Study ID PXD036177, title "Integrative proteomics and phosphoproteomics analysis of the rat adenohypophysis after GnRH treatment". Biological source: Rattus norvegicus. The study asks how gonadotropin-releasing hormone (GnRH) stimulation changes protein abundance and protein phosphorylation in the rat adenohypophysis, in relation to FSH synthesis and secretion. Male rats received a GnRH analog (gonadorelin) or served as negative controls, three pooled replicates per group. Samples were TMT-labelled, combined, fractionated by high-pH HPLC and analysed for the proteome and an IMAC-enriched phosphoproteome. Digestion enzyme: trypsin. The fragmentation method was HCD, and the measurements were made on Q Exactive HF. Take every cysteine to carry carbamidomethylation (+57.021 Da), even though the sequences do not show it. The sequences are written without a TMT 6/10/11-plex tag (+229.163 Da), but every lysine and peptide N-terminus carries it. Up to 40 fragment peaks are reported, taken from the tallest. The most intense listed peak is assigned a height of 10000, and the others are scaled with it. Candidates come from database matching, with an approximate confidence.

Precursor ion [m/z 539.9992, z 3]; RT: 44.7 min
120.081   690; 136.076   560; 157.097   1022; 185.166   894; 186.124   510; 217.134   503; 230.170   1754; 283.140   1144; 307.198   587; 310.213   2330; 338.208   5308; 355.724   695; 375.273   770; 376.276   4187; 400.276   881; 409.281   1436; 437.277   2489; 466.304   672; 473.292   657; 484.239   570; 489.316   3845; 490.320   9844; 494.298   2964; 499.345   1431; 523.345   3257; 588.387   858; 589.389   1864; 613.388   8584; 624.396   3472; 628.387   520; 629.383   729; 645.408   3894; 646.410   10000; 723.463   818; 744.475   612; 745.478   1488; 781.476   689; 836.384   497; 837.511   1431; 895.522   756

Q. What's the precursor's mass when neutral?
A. The neutral mass is 1616.976 Da, from (m/z − 1.00728) × 3.

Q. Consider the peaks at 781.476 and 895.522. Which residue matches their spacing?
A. The residue mass of asparagine (N) is 114.043, which matches the gap of 114.046.

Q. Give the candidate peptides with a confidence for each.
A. GLVNPANVTFK
Confidence in the match: 99%

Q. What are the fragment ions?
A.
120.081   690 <immonium F>; 136.076   560 <unknown>; 157.097   1022 <unknown>; 185.166   894 <unknown>; 186.124   510 <unknown>; 217.134   503 <unknown>; 230.170   1754 <intact tag>; 283.140   1144 <int NPA>; 307.198   587 <unknown>; 310.213   2330 <unknown>; 338.208   5308 <unknown>; 355.724   695 <unknown>; 375.273   770 <unknown>; 376.276   4187 <y1>; 400.276   881 <b2>; 409.281   1436 <unknown>; 437.277   2489 <unknown>; 466.304   672 <unknown>; 473.292   657 <unknown>; 484.239   570 <unknown>; 489.316   3845 <unknown>; 490.320   9844 <unknown>; 494.298   2964 <y7-H2O++>; 499.345   1431 <b3>; 523.345   3257 <y2>; 588.387   858 <unknown>; 589.389   1864 <unknown>; 613.388   8584 <b4>; 624.396   3472 <y3>; 628.387   520 <unknown>; 629.383   729 <unknown>; 645.408   3894 <unknown>; 646.410   10000 <unknown>; 723.463   818 <y4>; 744.475   612 <unknown>; 745.478   1488 <unknown>; 781.476   689 <b6>; 836.384   497 <unknown>; 837.511   1431 <y5>; 895.522   756 <b7>

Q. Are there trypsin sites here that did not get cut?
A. Count: 0.